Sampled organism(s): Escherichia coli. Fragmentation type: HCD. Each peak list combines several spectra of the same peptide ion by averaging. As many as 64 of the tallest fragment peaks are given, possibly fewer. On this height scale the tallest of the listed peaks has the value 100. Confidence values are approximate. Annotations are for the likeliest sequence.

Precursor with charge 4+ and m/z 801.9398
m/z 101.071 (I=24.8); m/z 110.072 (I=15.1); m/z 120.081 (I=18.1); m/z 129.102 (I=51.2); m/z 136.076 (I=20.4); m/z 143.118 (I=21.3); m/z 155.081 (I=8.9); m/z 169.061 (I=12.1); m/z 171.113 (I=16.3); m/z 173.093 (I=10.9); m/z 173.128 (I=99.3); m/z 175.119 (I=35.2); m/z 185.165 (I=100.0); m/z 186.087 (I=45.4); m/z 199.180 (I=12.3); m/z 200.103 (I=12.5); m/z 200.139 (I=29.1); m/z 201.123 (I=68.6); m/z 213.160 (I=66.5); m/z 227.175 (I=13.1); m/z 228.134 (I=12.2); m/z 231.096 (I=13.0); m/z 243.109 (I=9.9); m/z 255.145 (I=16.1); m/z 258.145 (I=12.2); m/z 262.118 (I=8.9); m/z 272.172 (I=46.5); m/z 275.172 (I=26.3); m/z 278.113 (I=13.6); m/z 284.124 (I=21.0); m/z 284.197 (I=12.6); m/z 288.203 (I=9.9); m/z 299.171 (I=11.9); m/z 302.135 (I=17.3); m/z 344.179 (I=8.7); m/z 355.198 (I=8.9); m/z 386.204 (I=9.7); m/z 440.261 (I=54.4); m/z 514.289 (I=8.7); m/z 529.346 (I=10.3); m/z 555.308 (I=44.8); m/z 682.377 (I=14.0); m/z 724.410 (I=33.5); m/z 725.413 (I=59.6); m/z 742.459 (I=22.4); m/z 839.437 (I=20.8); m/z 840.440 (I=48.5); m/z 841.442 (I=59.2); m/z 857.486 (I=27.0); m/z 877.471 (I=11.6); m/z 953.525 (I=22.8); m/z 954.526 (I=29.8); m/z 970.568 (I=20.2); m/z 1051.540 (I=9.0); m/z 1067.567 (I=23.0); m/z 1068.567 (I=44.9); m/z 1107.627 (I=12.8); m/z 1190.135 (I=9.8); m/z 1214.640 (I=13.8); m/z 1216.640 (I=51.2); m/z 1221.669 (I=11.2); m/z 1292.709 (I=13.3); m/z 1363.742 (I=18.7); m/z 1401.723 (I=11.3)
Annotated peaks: 175.119 y1; 288.203 y2; 529.346 y4; 742.459 y6; 857.486 y7; 970.568 y8; 1107.627 y9; 1221.669 y10; 1292.709 y11; 1363.742 y12; 682.377 y12++; 1190.135 y22++; 213.160 b2; 284.197 b3; 514.289 b5; 185.165 a2; 258.145 int SVA; 284.124 int ATE-H2O; 302.135 int ATE; 344.179 int TEI; 355.198 int PSVA; 101.071 immonium Q; 110.072 immonium H; 136.076 immonium Y
Possible sequences:
* VLATEIAKPSVAAAQYN[+0.9840]IAANHIDNVQIIR (confidence 0.90)
Modifications: deamidation on N17 | Calculated monoisotopic mass: 3203.7303 Da | Cleavages seen: 14 of 29 | Protein match: tRNA/tmRNA (uracil-C(5))-methyltransferase (trmA, P23003) | Protein positions: 235-264 | Protein's organism: Escherichia coli